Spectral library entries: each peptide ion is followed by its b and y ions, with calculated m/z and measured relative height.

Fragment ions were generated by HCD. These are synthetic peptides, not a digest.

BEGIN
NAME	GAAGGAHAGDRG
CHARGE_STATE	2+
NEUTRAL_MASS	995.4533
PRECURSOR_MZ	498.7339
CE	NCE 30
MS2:
129.066	170 b2
200.103	120 b3
232.140	130 y2
257.124	110 b4
306.646	340 y6^2+
314.146	90 b5
342.165	110 y7^2+
370.675	200 y8^2+
385.183	40 b6
399.186	609 y9^2+
404.189	240 y4
434.705	999 y10^2+
461.218	70 b11^2+
470.223	250 y11^2+
475.226	430 y5
522.242	100 b7
593.279	80 b8
612.285	450 y6
683.322	140 y7
740.343	180 y8
765.327	60 b10
797.365	410 y9
868.402	180 y10
END

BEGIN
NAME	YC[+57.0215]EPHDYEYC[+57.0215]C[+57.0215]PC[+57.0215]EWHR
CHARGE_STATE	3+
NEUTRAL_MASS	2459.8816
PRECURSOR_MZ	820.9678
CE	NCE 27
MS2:
175.119	155 y1
312.178	44 y2
324.101	244 b2
442.695	333 y6^2+
453.144	89 b3
498.257	44 y3
522.711	67 y7^2+
602.726	44 y8^2+
629.229	44 b9^2+
684.258	89 y9^2+
709.245	44 b10^2+
787.330	67 y5
884.383	688 y6
956.353	44 y13^2+
1004.880	999 y14^2+
1044.414	178 y7
1069.401	133 y15^2+
1094.388	178 b8
1149.416	44 y16^2+
1204.444	67 y8
1257.452	67 b9
END

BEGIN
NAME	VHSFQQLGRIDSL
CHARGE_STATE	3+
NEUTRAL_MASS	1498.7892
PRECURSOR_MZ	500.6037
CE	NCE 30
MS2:
110.071	60 Imm-H
132.102	190 y1
219.134	110 y2
237.135	400 b2
300.150	270 b5^2+
324.167	120 b3
364.180	80 b6^2+
387.229	20 y7^2+
471.235	130 b4
527.283	60 b9^2+
583.825	20 b10^2+
599.294	270 b5
603.346	30 y5
632.338	40 y11^2+
641.339	130 b11^2+
660.367	999 y6
684.855	130 b12^2+
727.352	250 b6
773.452	410 y7
901.510	80 y8
END

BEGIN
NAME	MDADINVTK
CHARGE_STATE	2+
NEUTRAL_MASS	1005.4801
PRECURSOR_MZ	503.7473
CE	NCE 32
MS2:
147.113	130 y1
247.075	869 b2
248.160	330 y2
318.112	120 b3
347.229	190 y3
433.139	90 b4
461.272	350 y4
546.223	20 b5
574.356	450 y5
660.266	20 b6
689.383	340 y6
759.334	10 b7
760.420	819 y7
875.447	999 y8
END

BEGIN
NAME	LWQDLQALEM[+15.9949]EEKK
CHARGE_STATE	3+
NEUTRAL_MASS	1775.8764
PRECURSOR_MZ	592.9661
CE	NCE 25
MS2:
275.208	20 y2
300.171	220 b2
428.229	20 b3
543.256	10 b4
561.279	10 y9^2+
617.821	40 y10^2+
675.334	170 y11^2+
739.364	999 y12^2+
809.371	30 y6
832.403	310 y13^2+
922.455	20 y7
993.492	30 y8
END

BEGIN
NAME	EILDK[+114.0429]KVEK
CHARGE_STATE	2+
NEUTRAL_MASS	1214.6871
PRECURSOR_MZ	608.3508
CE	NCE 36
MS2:
147.113	599 y1
243.134	519 b2
276.155	330 y2
373.232	110 y5^2+
375.224	200 y3
430.745	230 y6^2+
487.287	509 y7^2+
503.319	390 y4
745.457	609 y5
860.484	899 y6
973.568	999 y7
END

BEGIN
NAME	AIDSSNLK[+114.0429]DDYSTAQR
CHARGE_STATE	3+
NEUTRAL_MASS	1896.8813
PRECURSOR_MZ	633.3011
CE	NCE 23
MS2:
175.119	20 y1
185.128	180 b2
281.651	10 y5^2+
300.155	50 b3
303.178	20 y2
363.182	10 y6^2+
374.215	40 y3
387.187	20 b4
472.246	10 b8^2+
475.262	100 y4
529.759	10 b9^2+
562.294	190 y5
587.273	30 b10^2+
588.262	20 b6
599.278	70 y9^2+
655.820	50 y10^2+
668.804	20 b11^2+
701.346	30 b7
712.320	10 b12^2+
712.842	60 y11^2+
725.358	70 y6
756.358	80 y12^2+
799.874	180 y13^2+
840.385	50 y7
857.387	999 y14^2+
913.929	20 y15^2+
943.484	10 b8
955.412	100 y8
1173.538	20 b10
1197.549	20 y9
END

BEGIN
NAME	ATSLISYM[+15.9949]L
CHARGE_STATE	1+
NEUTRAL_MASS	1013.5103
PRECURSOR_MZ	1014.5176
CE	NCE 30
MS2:
173.092	90 b2
260.124	150 b3
279.137	999 y2
373.208	579 b4
442.201	270 y3
486.292	100 b5
529.233	170 y4
573.324	100 b6
642.317	80 y5
END

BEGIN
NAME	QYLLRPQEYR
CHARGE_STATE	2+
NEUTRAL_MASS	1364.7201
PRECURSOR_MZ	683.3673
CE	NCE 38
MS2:
175.119	549 y1
292.129	280 b2
338.182	999 y2
346.672	60 y5^2+
405.213	190 b3
424.722	20 y6^2+
467.225	40 y3
481.264	30 y7^2+
537.806	50 y8^2+
595.283	50 y4
619.338	40 y9^2+
692.336	769 y5
899.510	30 b7
1028.552	320 b8
1074.605	30 y8
1191.616	40 b9
END

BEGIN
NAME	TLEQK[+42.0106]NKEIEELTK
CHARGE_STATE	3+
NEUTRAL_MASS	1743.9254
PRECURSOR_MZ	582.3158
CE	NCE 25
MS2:
215.139	140 b2
344.182	20 b3
442.745	10 b7^2+
490.287	10 y4
507.267	30 b8^2+
552.301	20 y9^2+
563.809	10 b9^2+
619.330	40 y5
637.354	50 y10^2+
701.383	110 y11^2+
732.414	40 y6
765.904	999 y12^2+
822.446	90 y13^2+
861.456	30 y7
1013.526	10 b8
END

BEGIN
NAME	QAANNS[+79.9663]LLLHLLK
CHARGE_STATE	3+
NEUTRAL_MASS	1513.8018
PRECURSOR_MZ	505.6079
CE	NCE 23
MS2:
147.113	298 y1
200.103	223 b2
255.674	85 y4^2+
260.197	170 y2
312.216	255 y5^2+
368.758	319 y6^2+
373.281	159 y3
425.300	202 y7^2+
508.799	330 y8^2+
510.340	361 y4
565.820	829 y9^2+
571.771	85 b10^2+
622.842	978 y10^2+
628.313	213 b11^2+
658.360	999 y11^2+
684.855	85 b12^2+
693.879	393 y12^2+
736.508	457 y6
END